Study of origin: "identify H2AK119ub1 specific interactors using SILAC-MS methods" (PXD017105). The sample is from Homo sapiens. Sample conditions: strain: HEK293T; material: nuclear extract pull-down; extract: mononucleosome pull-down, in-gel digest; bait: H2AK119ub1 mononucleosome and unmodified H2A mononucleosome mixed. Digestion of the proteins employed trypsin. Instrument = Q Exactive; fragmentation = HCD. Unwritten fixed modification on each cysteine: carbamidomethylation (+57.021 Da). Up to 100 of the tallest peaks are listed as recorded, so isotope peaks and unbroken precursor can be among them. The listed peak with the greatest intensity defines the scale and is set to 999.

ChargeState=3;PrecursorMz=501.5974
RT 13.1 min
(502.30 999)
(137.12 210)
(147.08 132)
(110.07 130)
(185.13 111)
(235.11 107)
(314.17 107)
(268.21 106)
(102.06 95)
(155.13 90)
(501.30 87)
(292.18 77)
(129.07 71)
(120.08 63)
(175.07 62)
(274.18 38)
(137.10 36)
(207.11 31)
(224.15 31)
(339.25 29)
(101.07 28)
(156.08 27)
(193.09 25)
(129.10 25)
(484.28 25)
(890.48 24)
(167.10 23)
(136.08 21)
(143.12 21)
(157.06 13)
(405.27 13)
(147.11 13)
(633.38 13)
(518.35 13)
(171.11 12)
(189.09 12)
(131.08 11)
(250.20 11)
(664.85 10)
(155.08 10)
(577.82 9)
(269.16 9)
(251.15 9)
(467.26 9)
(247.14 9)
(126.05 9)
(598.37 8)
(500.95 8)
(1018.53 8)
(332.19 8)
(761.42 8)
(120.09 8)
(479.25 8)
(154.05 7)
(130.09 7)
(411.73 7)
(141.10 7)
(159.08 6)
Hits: {"SSSSK[Label:13C(6)15N(2)]QEQDLLHK[Label:13C(6)15N(2)]": "99%"}
Precursor error: -0.2 ppm; Share of listed intensity explained: 31%; Cleavages seen: 9 of 12; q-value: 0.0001; Source protein: Myb-binding protein 1A (MYBBP1A, Q9BQG0); Protein positions: 862-874; Organism: Homo sapiens; Measured neutral mass: 1501.770 Da
Ions assigned:
y1-H2O	137.12
a2	147.08
imm H	110.07
imm E	102.06
y1	155.13
y2	292.18
b2	175.07
y2-H2O	274.18
imm Q	101.07
y7	890.48
b2-H2O	157.06
y3	405.27
y5	633.38
y4	518.35
y11²⁺	664.85
y9²⁺	577.82
y8	1018.53